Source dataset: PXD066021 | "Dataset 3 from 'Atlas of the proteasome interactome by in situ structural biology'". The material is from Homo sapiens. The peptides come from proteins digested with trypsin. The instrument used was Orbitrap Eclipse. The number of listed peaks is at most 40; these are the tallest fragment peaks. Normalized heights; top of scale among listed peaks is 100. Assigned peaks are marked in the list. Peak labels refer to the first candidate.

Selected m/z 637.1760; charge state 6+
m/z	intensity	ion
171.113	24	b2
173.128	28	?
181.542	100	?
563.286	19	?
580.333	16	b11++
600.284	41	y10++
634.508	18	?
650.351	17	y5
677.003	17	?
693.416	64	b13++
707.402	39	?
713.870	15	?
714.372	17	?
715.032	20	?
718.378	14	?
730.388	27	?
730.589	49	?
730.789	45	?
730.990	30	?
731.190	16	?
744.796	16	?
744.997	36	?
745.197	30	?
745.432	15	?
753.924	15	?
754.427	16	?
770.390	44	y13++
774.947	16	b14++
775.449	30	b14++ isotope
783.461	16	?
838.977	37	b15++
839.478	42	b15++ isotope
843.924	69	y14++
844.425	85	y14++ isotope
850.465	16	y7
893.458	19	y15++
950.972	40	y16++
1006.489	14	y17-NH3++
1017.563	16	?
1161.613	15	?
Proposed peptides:
* VATGKLPINHQIIYQLQDVFNLLPDVSLQEFVK with a calcium ion in place of two protons (+37.947 Da); the site is not settled (prob. 0.40)
Measured neutral mass: 3817.012 Da